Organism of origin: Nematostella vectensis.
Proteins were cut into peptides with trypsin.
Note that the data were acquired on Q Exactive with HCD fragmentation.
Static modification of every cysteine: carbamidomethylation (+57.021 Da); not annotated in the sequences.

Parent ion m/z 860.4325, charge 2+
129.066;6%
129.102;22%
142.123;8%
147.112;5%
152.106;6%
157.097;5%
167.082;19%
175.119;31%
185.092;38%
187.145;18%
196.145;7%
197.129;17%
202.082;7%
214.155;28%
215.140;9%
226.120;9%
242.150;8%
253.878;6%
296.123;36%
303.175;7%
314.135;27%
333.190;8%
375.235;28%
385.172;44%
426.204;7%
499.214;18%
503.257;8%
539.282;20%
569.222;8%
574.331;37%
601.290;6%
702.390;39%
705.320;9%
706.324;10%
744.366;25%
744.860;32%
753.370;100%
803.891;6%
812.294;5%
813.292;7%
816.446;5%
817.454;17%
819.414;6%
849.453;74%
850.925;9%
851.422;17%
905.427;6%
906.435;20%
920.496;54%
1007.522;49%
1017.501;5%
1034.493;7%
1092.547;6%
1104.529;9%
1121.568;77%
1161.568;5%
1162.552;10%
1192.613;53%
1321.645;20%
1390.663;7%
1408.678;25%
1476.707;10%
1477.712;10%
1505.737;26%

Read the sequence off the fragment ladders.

Precursor: m/z 860.4325; charge: 2+; neutral mass: 1718.850 Da.

y ions read from the C-terminal end; the starting point is water plus a proton (19.018):
y1 175.119: +156.101 = R
y3 375.235: +200.116 = a gap consistent with L/I + S, or T + V
y5 574.331: +199.096 = a gap consistent with A + Q
y6 702.390: +128.059 = Q
y7 849.453: +147.063 = F
y8 920.496: +71.043 = A
y9 1007.522: +87.026 = S
y10 1121.568: +114.046 = N
y11 1192.613: +71.045 = A
y12 1321.645: +129.032 = E
y13 1408.678: +87.033 = S
y14 1505.737: +97.059 = P
What is left from the last y ion to MH+: 214.12 = a gap consistent with L/I + T

Result: [214.12 Da]PSEANSAFQ[199.096 Da][200.116 Da]R, incomplete where a mass is shown.

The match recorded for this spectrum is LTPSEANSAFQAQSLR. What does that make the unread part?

LT weighs 214.132, for the gap of 214.12.
AQ weighs 199.096, for the gap of 199.096.
SL weighs 200.116, for the gap of 200.116.
Its calculated mass is 1718.859 Da, and the precursor gives 1718.850.

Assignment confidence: 99%
Peak identities:
  175.12 y1 +R
  375.24 y3 +SL
  574.33 y5 +AQ
  702.39 y6 +Q
  849.45 y7 +F
  920.50 y8 +A
  1007.52 y9 +S
  1121.57 y10 +N
  1192.61 y11 +A
  1321.65 y12 +E
  1408.68 y13 +S
  1505.74 y14 +P
  753.37 y14^2
  803.89 y15^2 +T
  215.14 b2 +LT
  1104.53 y10-17
  1390.66 y13-18
  744.37 y14-18^2
  744.86 y14-17^2
  197.13 b2-18
  187.15 a2
  851.42 precursor-18^2
  157.10 int(PS-28)
  167.08 int(PS-18)
  185.09 int(PS)
  202.08 int(NS)
  296.12 int(PSE-18)
  314.14 int(PSE)
  385.17 int(PSEA)
  499.21 int(PSEAN)